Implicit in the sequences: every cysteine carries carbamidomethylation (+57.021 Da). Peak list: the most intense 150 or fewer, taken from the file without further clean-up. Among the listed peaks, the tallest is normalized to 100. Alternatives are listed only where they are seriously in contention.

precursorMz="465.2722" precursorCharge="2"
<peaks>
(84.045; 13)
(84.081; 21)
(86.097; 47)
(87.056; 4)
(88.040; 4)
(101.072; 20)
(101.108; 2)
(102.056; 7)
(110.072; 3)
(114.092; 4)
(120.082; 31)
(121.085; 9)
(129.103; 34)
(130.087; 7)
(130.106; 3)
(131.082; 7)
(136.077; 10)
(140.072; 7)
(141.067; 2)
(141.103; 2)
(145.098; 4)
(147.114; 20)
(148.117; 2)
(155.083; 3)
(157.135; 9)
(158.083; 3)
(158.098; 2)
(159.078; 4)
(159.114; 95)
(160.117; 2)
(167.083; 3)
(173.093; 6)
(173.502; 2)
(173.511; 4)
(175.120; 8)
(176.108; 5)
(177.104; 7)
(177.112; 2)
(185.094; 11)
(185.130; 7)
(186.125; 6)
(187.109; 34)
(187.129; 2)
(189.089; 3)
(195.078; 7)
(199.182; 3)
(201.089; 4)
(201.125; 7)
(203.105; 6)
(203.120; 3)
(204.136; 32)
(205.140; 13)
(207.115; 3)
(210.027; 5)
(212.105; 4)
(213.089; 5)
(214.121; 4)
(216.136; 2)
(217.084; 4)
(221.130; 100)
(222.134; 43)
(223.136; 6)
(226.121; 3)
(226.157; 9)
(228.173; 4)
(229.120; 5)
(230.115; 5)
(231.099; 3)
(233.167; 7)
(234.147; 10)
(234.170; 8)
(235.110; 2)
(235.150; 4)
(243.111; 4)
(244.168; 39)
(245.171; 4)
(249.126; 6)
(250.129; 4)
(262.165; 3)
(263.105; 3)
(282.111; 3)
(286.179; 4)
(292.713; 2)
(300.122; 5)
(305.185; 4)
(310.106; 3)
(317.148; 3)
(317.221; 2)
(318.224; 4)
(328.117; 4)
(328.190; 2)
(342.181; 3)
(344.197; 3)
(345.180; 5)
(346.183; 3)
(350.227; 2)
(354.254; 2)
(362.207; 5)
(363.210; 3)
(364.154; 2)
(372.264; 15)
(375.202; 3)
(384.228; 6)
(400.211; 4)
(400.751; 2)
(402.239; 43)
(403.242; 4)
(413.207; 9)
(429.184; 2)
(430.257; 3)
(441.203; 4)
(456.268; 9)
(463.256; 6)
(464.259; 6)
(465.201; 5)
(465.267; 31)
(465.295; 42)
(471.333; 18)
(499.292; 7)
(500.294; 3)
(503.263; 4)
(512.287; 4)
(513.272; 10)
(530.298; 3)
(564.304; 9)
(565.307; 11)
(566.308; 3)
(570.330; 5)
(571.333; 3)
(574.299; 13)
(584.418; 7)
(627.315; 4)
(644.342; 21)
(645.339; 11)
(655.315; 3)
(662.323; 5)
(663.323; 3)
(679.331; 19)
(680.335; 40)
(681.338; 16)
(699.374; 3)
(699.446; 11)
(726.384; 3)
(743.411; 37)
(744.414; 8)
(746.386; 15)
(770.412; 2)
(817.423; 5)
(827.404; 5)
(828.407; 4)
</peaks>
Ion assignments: y1 (147.11), y2 (244.17), y3 (372.26), y4 (471.33), y5 (584.42), y5++ (292.71), y6 (699.45), y6++ (350.23), y7++ (400.75), b2 (231.10), y1-H2O (129.10), y1-NH3 (130.09), y2-H2O (226.16), y3-H2O (354.25), b2-H2O (213.09), b3-H2O (328.12), b4-H2O (441.20), a1 (102.06), a2 (203.11), p-H2O++ (456.27), imm E-H2O (84.05), imm K-NH3 (84.08), imm L/I (86.10), imm D (88.04), imm K (101.11), y1-H2O M+1 (130.11), y1 M+1 (148.12), y2 M+1 (245.17)
Peptide: ETDIVKPK
Estimated probability: 99%
Modifications: none
Error: +7.4 ppm
Explained intensity: 21%
From protein: Multiprotein-bridging factor 1 (MBF1, O14467)
Species: Saccharomyces cerevisiae
Stretches of unproven order: none
Looks chimeric with: TFDTTQSK, charge 2, m/z 464.23; its peaks: y2 (234.15), b2 (249.13), y3 (362.21), b3 (364.15), y4 (463.26), b4 (465.20), y5 (564.30), y6 (679.33)

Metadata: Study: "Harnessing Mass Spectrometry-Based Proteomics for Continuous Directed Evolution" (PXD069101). Origin (species): Saccharomyces cerevisiae. Peptides were produced with trypsin as the protease. For these spectra the fragmentation method was HCD.